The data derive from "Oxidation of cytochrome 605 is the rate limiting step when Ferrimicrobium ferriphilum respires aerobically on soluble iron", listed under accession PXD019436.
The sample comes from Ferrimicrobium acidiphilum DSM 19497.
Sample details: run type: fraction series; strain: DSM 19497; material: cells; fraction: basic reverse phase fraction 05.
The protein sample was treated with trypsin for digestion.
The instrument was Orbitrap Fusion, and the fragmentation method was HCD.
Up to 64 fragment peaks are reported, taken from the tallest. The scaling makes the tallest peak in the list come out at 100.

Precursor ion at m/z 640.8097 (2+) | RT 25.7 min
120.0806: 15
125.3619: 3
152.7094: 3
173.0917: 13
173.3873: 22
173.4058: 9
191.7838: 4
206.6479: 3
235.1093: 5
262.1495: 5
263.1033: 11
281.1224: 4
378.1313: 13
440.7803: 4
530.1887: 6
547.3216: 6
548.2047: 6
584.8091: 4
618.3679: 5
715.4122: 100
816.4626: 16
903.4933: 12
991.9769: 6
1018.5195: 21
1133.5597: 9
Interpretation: FDDSTPATAISR
Assignment confidence: almost certain, 99%
Theoretical neutral mass: 1279.6044 Da
Backbone bonds with an ion: 6 of 11
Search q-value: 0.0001
Protein match: Glycosyl transferases group 1 (FEAC_04880, A0A0D8FX07)
Stretches of unproven order: F1-D2, P6-A7, T8-I10, S11-R12
What each peak is: Imm-F = 120.0806 | int. AT = 173.0917 | a2 = 235.1093 | y2 = 262.1495 | b2 = 263.1033 | b3 = 378.1313 | y5 = 547.3216 | b5-18 = 548.2047 | y7 = 715.4122 | y8 = 816.4626 | y9 = 903.4933 | y10 = 1018.5195